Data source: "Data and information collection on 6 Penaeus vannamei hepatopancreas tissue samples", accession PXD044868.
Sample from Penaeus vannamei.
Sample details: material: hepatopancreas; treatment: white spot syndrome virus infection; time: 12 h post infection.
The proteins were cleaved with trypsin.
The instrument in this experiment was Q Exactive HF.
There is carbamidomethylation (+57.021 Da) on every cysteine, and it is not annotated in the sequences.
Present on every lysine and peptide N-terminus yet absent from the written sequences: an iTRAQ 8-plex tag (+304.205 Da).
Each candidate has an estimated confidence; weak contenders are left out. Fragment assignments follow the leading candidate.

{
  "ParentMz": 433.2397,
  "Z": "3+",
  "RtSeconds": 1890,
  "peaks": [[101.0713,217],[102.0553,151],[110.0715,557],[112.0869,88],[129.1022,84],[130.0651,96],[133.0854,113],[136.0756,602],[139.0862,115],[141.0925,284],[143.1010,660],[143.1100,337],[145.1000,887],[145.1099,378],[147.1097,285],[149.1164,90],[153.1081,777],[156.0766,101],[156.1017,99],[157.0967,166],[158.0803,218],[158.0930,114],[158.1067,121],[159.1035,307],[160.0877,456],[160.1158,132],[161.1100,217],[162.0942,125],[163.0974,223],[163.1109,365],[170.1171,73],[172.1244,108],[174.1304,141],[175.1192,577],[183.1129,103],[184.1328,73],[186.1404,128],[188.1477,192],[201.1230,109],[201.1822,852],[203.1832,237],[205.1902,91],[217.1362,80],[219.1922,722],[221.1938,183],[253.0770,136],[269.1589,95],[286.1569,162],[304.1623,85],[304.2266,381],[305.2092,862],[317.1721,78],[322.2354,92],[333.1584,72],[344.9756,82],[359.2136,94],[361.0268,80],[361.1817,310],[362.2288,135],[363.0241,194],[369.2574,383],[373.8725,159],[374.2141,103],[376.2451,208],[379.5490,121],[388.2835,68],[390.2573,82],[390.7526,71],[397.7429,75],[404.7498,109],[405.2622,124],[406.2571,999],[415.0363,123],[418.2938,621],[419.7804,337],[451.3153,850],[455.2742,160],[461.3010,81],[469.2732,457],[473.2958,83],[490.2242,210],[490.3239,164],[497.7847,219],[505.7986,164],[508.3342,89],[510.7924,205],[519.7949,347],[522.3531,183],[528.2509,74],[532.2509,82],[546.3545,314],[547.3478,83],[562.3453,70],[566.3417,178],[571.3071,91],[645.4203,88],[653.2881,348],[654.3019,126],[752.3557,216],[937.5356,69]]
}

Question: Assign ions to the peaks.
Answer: 101.0713 (immonium Q), 102.0553 (immonium E), 112.0869 (immonium R-NH3), 136.0756 (immonium Y), 158.0930 (y1-NH3), 175.1192 (y1), 304.1623 (y2), 361.1817 (y3), 418.2938 (b1), 490.2242 (y4), 546.3545 (b2), 645.4203 (b3), 653.2881 (y5), 752.3557 (y6), 937.5356 (b5)

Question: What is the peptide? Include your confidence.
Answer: IQVYEGER (secure, 99%)